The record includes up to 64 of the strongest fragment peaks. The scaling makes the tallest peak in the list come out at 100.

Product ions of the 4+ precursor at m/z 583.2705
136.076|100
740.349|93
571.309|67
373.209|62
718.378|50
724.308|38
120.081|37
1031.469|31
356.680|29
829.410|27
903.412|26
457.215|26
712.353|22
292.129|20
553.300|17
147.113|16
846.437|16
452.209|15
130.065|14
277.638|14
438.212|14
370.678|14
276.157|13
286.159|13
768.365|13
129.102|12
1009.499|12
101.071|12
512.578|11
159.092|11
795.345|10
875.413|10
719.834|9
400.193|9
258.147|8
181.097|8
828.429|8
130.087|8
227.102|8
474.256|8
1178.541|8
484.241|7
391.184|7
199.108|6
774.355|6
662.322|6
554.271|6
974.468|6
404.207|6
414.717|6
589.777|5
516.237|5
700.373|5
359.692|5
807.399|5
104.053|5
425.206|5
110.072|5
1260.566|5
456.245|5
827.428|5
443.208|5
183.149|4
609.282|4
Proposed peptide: RYTMGDAPDFDRSQWLN[+0.9840]EK
Reliability: 0.90
Modifications: deamidation on N17
Elemental formula: C101H148N28O34S
Matched intensity: 30%
Cleavages seen: 8 of 18
Neutral mass: 2329.053 Da
Residues whose order the peaks leave open: R1-G5, F10-L16
Fragment annotation:
136.076,immonium Y
724.308,b6
120.081,immonium F
147.113,y1
276.157,y2
768.365,y12++
129.102,y1-H2O
101.071,immonium Q
512.578,y12+++
159.092,immonium W
795.345,b7
719.834,y11++
258.147,y2-H2O
130.087,y1-NH3
391.184,y3
662.322,y10++
104.053,immonium M
609.282,b5

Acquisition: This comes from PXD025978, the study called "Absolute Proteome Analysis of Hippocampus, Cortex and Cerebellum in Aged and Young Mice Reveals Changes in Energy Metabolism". Taxonomy: Mus musculus. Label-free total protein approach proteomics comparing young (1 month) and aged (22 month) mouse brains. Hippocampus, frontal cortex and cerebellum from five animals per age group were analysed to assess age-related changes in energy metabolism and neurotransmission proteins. Conditions of this sample: strain: C57BL/10J; extract: SDS lysate, MED FASP LysC and trypsin digest. The enzyme used for digestion was trypsin. Tandem mass spectra were obtained on Q Exactive HF by means of HCD fragmentation.